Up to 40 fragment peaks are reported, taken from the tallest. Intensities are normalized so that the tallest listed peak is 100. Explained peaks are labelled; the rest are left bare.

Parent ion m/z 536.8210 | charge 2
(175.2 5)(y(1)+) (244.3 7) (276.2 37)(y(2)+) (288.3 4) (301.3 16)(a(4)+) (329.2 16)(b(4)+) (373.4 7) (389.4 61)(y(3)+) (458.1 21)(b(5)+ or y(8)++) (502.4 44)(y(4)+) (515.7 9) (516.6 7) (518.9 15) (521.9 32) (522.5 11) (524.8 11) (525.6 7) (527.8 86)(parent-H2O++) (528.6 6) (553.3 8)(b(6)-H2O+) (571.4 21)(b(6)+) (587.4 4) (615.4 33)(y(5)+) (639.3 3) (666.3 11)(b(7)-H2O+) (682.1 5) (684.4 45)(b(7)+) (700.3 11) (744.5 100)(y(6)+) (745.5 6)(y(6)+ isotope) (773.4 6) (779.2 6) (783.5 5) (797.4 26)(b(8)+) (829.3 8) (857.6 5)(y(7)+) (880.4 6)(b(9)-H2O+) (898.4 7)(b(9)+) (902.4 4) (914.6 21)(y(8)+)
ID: ASGIELIITR - 99%
Chemical formula: C47H85N13O15; Error: -1.3 ppm; Explained intensity: 77%; Bonds covered: 8 of 9; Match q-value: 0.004; Order not shown by the fragments: A1-S2

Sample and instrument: The study's record names Bathymodiolus thermophilus and Bathymodiolus azoricus. Sample conditions: material: gill tissue. The protein sample was treated with trypsin for digestion. Low-resolution MS/MS; allow 0.5 m/z on fragment masses.